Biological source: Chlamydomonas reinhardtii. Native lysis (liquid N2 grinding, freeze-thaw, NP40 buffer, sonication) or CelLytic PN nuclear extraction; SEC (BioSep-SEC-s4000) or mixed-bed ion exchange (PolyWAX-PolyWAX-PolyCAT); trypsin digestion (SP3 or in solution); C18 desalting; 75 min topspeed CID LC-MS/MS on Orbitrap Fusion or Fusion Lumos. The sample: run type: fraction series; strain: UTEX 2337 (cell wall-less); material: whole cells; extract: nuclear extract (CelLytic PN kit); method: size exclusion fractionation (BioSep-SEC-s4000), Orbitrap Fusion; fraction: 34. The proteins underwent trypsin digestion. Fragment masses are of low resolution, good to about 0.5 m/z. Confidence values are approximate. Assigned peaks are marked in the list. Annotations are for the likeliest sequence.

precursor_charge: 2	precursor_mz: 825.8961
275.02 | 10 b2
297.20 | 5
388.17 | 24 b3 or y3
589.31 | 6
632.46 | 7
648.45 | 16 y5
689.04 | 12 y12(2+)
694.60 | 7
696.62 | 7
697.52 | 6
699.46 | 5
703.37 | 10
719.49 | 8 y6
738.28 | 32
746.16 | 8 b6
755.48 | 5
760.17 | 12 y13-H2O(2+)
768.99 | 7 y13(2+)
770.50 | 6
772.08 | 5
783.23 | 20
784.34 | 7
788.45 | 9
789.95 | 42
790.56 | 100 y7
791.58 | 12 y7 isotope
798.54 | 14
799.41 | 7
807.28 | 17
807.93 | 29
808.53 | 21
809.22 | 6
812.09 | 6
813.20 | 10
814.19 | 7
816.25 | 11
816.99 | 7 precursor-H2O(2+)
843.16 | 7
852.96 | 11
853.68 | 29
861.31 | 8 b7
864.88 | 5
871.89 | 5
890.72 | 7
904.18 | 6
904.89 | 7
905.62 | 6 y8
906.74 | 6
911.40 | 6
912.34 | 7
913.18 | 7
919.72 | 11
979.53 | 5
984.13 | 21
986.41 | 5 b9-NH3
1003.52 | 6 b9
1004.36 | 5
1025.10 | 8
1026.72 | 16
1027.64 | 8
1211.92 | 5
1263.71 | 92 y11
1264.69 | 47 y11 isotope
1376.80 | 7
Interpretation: NC[Carbamidomethyl]IPNFDAAPYLQK
Probability: 0.99
Mods: carbamidomethylation on C2 | Elemental formula: C74H111N19O22S | Bond coverage: 7 of 13 | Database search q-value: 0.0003 | Protein: Uncharacterized protein (CHLRE_12g554100v5, A0A2K3D5Y3) | Residues: 86-99 | Taxon: Chlamydomonas reinhardtii | Stretches of unproven order: P4-F6, P10-K14